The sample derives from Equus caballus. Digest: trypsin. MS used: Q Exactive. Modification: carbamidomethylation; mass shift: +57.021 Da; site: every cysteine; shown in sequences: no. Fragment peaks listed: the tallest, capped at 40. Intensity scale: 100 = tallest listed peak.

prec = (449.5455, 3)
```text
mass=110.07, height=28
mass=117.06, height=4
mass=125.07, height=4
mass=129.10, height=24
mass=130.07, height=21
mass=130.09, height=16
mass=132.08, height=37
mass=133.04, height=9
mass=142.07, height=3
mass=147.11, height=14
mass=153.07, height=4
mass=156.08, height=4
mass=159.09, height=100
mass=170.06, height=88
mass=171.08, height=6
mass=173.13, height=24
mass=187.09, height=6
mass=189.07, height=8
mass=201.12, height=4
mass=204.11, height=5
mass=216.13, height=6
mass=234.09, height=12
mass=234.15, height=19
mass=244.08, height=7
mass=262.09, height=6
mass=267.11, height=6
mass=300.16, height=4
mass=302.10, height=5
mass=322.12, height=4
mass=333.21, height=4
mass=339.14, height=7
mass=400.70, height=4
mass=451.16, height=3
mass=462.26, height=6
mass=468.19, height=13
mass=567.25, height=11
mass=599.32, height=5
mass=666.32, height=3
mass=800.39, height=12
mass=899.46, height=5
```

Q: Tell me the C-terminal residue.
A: Lysine (K)

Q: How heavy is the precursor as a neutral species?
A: 1345.615 Da, found by subtracting 1.00728 from the m/z and multiplying the difference by 3.

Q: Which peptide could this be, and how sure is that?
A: WCTVSNHEVSK (almost certain, 99%)

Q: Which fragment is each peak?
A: 110.07 = immonium H; 129.10 = y1-H2O; 130.09 = y1-NH3; 133.04 = immonium C(cam); 147.11 = y1; 159.09 = immonium W; 173.13 = TV-CO internal; 201.12 = TV internal; 216.13 = y2-H2O; 234.09 = CT-CO internal; 234.15 = y2; 244.08 = CT-H2O internal; 262.09 = CT internal; 267.11 = HE internal; 300.16 = y5 2+; 333.21 = y3; 339.14 = SNH internal; 400.70 = y7 2+; 462.26 = y4; 468.19 = SNHE internal; 599.32 = y5; 800.39 = y7; 899.46 = y8

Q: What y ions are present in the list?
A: y1, y2, y3, y4, y5, y7 and y8.

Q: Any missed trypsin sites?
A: There are none.

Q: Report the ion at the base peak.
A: m/z 159.09, ion immonium W, the immonium ion of tryptophan.

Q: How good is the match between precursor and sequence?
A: The expected m/z is 449.5434, making the error +4.6 ppm.